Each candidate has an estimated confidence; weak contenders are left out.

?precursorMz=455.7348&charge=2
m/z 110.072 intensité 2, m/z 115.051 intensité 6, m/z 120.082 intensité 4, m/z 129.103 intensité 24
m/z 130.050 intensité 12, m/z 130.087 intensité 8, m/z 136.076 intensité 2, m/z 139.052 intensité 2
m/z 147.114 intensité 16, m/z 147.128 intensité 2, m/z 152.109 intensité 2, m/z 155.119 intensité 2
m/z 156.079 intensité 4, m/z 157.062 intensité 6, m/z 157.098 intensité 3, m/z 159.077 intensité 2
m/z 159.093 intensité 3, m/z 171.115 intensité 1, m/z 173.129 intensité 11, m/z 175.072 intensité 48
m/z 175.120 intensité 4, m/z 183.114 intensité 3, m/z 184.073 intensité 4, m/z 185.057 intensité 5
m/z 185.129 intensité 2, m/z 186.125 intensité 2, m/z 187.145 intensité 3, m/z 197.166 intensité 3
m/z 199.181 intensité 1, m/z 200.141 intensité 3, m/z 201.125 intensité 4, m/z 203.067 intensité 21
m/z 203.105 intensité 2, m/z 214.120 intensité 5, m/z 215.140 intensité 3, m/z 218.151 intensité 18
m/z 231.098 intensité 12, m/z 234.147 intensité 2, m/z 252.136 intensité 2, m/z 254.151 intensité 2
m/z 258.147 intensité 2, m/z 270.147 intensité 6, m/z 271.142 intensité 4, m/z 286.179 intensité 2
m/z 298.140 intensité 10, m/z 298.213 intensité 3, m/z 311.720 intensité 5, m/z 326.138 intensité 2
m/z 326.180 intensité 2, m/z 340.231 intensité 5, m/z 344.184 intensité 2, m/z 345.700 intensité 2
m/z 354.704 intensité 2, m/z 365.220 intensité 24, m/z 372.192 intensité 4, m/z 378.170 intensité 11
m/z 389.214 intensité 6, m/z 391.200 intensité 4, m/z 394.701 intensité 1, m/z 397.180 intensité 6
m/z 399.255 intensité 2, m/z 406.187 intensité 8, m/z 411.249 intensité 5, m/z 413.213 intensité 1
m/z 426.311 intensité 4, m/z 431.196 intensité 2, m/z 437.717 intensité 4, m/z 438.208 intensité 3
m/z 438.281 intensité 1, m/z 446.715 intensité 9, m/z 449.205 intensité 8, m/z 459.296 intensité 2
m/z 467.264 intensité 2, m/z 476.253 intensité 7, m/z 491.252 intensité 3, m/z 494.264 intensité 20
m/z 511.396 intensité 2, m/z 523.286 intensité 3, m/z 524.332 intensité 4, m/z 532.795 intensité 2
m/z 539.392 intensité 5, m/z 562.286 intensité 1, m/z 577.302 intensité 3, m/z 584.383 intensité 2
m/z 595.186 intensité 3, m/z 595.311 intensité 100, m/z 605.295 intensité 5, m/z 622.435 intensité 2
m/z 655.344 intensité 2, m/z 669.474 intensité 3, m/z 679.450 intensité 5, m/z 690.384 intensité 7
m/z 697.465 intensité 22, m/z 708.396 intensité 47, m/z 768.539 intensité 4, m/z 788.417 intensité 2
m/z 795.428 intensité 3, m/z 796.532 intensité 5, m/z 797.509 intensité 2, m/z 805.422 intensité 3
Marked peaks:
147.114: y1
218.151: y2
365.220: y3
494.264: y4
595.311: y5
708.396: y6
354.704: y6^2
795.428: y7
203.067: b2
129.103: y1-18
130.087: y1-17
200.141: y2-18
201.125: y2-17
476.253: y4-18
577.302: y5-18
690.384: y6-18
345.700: y6-18^2
389.214: y7-18^2
185.057: b2-18
298.140: b3-18
175.072: a2
187.145: int LT-28
203.105: int TE-28
215.140: int LT
231.098: int TE
344.184: int LTE
378.170: int TEF
449.205: int TEFA
491.252: int LTEF
120.082: imm. F
Proposed peptide: DSLTEFAK
Certainty: very strong
Also possible: n/a
Modified residues: none | Molecular formula: C40H63N9O15 | Calculated mass: 909.4444 Da | Source protein: Aspartyl/glutamyl-tRNA amidotransferase subunit B-related protein (DEACI_1271, A0A8S0Y0U8) | Location: 64-71 | Protein's organism: Acididesulfobacillus acetoxydans | Order not shown by the fragments: none

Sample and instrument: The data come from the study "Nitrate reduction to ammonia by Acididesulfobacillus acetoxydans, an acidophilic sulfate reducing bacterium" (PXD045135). Organism(s): Acididesulfobacillus acetoxydans. Recorded for this sample: strain: DSM 29876; material: cells; medium: anoxic basal medium with glycerol and yeast extract; time: mid-exponential phase; treatment: nitrate as electron acceptor (20 mM nitrate). The digesting enzyme was trypsin. MS/MS on Orbitrap Exploris 480, fragmentation by HCD.